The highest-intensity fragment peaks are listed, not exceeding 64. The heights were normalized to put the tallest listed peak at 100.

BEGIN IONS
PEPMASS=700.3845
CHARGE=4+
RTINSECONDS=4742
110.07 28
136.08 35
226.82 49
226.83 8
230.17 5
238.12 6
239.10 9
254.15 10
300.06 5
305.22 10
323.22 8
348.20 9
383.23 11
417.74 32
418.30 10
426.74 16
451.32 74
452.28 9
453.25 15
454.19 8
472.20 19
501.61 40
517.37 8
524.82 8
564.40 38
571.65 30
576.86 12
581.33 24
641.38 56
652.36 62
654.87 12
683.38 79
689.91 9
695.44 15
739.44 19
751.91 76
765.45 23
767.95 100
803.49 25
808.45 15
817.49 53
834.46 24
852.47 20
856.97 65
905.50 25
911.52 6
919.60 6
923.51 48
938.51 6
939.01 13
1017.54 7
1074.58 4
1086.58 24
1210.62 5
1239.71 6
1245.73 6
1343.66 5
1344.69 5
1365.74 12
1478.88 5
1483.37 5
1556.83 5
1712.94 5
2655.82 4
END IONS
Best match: [+304.2071]-FEAISAYPIHGMEEAAGIK[+304.2071]R (near certain)
Error: +0.2 ppm | Share of listed intensity explained: 51% | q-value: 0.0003 | From protein: Iron ABC transporter (Bd1610, Q6MML7) | Residues: 34-53 | Protein's organism: Bdellovibrio bacteriovorus | Precursor neutral mass: 2797.509 Da | Order not fixed by the main ion series: M12-E13, A15-R20
Peaks accounted for: 110.07 -> Imm-H | 136.08 -> Imm-Y | 305.22 -> cleaved tag | 348.20 -> PIH internal | 452.28 -> b1 | 501.61 -> y11^3 | 524.82 -> y7^2 | 571.65 -> y13^3 | 581.33 -> b2 | 652.36 -> b3 | 654.87 -> y9^2 | 683.38 -> y10^2 | 751.91 -> y11^2 | 765.45 -> b4 | 808.45 -> y12^2 | 834.46 -> b5-H2O | 852.47 -> b5 | 856.97 -> y13^2 | 905.50 -> b6-H2O | 919.60 -> y6 | 923.51 -> b6 | 938.51 -> y14^2 | 939.01 -> y14^2 isotope | 1017.54 -> y16^2 | 1086.58 -> b7 | 1365.74 -> y10 | 1712.94 -> y13

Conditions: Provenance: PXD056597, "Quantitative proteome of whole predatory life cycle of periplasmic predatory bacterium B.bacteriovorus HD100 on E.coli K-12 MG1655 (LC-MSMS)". The sample material stems from Bdellovibrio bacteriovorus HD100. Digestion protease: trypsin. Run on Orbitrap Fusion Lumos.